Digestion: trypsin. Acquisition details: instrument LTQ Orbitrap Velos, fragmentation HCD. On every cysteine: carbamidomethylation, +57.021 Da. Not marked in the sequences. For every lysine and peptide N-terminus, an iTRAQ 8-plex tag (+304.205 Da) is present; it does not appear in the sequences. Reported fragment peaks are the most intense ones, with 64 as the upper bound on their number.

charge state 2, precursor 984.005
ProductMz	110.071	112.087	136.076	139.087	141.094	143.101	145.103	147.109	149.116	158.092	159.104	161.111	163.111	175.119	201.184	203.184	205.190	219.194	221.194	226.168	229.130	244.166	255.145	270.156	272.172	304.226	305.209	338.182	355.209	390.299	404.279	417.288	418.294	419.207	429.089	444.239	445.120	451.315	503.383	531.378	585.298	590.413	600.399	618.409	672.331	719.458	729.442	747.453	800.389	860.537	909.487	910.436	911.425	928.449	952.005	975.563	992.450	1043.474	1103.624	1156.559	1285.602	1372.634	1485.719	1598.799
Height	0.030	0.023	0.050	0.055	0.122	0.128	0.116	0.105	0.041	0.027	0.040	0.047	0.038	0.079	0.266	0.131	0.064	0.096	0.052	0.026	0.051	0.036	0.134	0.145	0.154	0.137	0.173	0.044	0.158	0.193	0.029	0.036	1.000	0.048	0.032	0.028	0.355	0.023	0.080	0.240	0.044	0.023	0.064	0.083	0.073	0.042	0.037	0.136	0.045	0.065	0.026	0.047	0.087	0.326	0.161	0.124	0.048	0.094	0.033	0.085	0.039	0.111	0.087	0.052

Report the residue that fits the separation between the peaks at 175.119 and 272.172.
The gap amounts to 97.053; the matching residue is proline (P) at residue mass 97.053.

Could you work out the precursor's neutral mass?
Neutral mass = 2 × (m/z − 1.00728) = 1965.995 Da.

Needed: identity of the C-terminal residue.
R, that is, arginine.

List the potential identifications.
LLSELDQQSTEM(ox)PR
ID confidence: 99%

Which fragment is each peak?
y1 = 175.12, y2 = 272.17, y3 = 419.21, y8 = 992.45, b1 = 418.29, b2 = 531.38, b3 = 618.41, b4 = 747.45, b5 = 860.54, b6 = 975.56, b7 = 1103.62, y1-NH3 = 158.09, y2-NH3 = 255.15, y3-CH4SO = 355.21, y5-CH4SO = 585.30, y6-CH4SO = 672.33, y7-CH4SO = 800.39, y8-CH4SO = 928.45, y9-CH4SO = 1043.47, y10-CH4SO = 1156.56, y11-CH4SO = 1285.60, y12-CH4SO = 1372.63, y13-CH4SO = 1485.72, b3-H2O = 600.40, b4-H2O = 729.44, a1 = 390.30, a2 = 503.38, a3 = 590.41, a4 = 719.46, precursor-CH4SO²⁺ = 952.01, R-NH3 immonium = 112.09, whole tag = 305.21

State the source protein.
Double-stranded RNA-binding protein Staufen homolog 1 (Stau1, Q66HP4, Rattus norvegicus), residues 529 to 542.

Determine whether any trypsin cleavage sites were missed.
No.